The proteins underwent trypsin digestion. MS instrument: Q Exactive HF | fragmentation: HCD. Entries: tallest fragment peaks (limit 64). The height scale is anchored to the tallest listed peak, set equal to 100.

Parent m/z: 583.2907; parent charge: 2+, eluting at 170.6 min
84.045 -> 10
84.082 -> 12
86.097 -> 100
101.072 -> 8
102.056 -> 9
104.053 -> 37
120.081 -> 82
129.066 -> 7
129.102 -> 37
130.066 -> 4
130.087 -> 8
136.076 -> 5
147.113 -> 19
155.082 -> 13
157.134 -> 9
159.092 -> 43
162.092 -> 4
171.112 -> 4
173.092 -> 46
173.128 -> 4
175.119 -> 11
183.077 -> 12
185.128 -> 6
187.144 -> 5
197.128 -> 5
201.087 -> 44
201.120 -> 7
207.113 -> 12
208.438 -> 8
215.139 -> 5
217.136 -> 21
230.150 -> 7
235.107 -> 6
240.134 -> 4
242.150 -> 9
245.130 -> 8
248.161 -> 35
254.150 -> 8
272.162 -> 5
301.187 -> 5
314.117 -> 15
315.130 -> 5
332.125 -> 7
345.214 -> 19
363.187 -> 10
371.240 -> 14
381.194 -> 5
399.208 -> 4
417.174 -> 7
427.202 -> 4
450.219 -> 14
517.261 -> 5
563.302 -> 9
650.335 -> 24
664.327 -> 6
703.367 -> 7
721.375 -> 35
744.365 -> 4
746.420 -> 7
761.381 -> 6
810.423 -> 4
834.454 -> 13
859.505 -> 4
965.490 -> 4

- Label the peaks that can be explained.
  {"y1 +K": 147.113, "y2 +T": 248.161, "y3 +D": 363.187, "y4 +S": 450.219, "y5 +L": 563.302, "y6 +S": 650.335, "y7 +A": 721.375, "y8 +L": 834.454, "y9 +M": 965.490, "b2 +EA": 201.087, "b3 +M": 332.125, "y1-H2O": 129.102, "y1-NH3": 130.087, "y2-H2O": 230.150, "y7-H2O": 703.367, "b2-H2O": 183.077, "b3-H2O": 314.117, "b4-H2O": 427.202, "a1": 102.056, "a2": 173.092, "internal LA-CO": 157.134, "internal LA": 185.128, "internal ML-CO": 217.136, "internal ML": 245.130, "internal LAS-H2O": 254.150, "internal LAS": 272.162, "imm. E-H2O": 84.045, "imm. K-NH3": 84.082, "imm. L/I": 86.097, "imm. M": 104.053}

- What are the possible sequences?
    EAMLASLSDTK [very high, 99%]

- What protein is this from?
  Nucleoside-diphosphate kinase (AK5, A0ABI7Y9A9), residues 431 to 441.

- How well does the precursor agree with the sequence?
  Taking 583.2921 as the calculated m/z, the error equals -2.4 ppm.

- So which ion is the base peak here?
  Assignment for m/z 86.097: imm. L/I, i.e. the immonium ion of leucine or isoleucine.